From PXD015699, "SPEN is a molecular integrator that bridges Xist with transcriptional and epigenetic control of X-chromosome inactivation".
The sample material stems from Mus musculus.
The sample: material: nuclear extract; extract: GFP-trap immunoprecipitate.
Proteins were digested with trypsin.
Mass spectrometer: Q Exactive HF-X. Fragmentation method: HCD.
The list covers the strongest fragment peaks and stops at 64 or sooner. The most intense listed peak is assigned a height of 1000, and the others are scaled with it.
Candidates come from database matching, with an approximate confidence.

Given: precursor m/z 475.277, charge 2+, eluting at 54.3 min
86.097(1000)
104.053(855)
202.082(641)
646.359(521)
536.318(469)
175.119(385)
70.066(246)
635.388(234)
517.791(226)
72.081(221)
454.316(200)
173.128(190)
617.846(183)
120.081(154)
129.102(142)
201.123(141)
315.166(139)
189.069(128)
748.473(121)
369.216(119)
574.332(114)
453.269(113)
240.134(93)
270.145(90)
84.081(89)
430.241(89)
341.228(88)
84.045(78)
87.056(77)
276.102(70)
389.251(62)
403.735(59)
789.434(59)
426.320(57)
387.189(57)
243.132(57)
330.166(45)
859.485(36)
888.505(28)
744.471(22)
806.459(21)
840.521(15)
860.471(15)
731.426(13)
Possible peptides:
#1 SNLVFLTR (99%)
Mods: none | Chemical formula: C43H72N12O12 | Intensity explained: 45% | Bond coverage: 5 of 7 | From protein: Zinc finger protein 516 (Znf516, Q7TSH3) | Protein positions: 798-805 | Taxon: Mus musculus | Order not shown by the fragments: S1-N2, L6-T7
Peak annotations:
86.097(1000) [imm. L/I]
104.053(855) [none]
202.082(641) [b2]
646.359(521) [none]
536.318(469) [y4]
175.119(385) [y1]
70.066(246) [none]
635.388(234) [y5]
517.791(226) [none]
72.081(221) [imm. V]
454.316(200) [none]
173.128(190) [none]
617.846(183) [none]
120.081(154) [imm. F]
129.102(142) [none]
201.123(141) [none]
315.166(139) [b3]
189.069(128) [none]
748.473(121) [y6]
369.216(119) [none]
574.332(114) [none]
453.269(113) [none]
240.134(93) [none]
270.145(90) [none]
84.081(89) [none]
430.241(89) [none]
341.228(88) [none]
84.045(78) [none]
87.056(77) [imm. N]
276.102(70) [none]
389.251(62) [y3]
403.735(59) [none]
789.434(59) [none]
426.320(57) [none]
387.189(57) [none]
243.132(57) [none]
330.166(45) [none]
859.485(36) [none]
888.505(28) [none]
744.471(22) [none]
806.459(21) [none]
840.521(15) [none]
860.471(15) [none]
731.426(13) [none]